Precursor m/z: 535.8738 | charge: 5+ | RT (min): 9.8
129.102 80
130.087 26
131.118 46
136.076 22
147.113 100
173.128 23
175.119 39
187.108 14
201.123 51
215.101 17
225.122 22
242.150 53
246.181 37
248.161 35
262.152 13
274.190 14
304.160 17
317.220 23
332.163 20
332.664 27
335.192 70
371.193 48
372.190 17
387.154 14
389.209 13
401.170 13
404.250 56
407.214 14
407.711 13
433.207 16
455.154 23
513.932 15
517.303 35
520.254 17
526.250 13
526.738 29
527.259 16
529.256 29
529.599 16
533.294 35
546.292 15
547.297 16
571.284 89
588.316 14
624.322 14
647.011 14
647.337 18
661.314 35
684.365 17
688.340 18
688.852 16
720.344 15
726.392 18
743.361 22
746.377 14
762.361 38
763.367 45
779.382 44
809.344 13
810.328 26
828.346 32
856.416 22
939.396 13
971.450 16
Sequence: QAAHTLDPGKVPEEEKQGQQTEVR
ID confidence: 0.60
Other possibilities: SNVATETTTRHSQRAADGSTVGTVTK, probability 0.15
Ion assignments for the leading candidate: 175.12 y1, 274.19 y2, 372.19 y6-NH3(2+), 647.01 y17(3+), 720.34 b7-NH3, 743.36 y6-NH3, 779.38 y13(2+)
Likely co-fragmented peptide: VDGDLPPDSR [z=2] - 215.10 b2, 262.15 y2, 387.15 b4, 571.28 y5, 684.37 y6, 856.42 y8

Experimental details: Sample details: strain: H9c2. Protein digestion was performed with trypsin. Fragmentation type: HCD.